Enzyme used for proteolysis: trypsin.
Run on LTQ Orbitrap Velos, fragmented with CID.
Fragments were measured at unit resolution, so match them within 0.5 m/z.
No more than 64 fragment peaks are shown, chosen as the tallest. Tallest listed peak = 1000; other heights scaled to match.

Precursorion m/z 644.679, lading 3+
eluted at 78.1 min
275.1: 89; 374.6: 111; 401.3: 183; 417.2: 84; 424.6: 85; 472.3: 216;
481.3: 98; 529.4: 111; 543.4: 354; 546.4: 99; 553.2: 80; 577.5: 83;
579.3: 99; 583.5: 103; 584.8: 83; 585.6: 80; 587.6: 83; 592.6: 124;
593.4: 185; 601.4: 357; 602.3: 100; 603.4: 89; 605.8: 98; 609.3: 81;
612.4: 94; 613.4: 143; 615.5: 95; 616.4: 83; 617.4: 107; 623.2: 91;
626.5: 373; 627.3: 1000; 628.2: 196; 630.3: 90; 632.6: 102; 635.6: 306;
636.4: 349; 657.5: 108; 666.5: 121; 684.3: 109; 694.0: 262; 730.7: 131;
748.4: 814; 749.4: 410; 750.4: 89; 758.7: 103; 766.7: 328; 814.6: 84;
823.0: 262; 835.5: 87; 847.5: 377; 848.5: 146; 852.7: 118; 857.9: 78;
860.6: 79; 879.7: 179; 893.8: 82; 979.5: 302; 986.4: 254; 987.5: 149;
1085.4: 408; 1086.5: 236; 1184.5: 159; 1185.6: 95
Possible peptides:
- VFGIEPNDNVVFEAIIR	99%
Calculated monoisotopic mass: 1931.0153 Da | Share of listed intensity explained: 51% | Bonds covered: 10 of 16 | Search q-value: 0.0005
Peak assignments: 401.3: y3, 472.3: y4, 601.4: y5, 748.4: y6, 847.5: y7, 694.0: y12++, 758.7: y13++, 417.2: b4, 546.4: b5, 986.4: b9, 1085.4: b10, 543.4: b10++, 666.5: b12++, 766.7: b14++, 823.0: b15++, 879.7: b16++, 636.4: y11-H2O++, 657.5: b12-H2O++, 602.3: y5 M+1, 749.4: y6 M+1, 848.5: y7 M+1, 987.5: b9 M+1, 1086.5: b10 M+1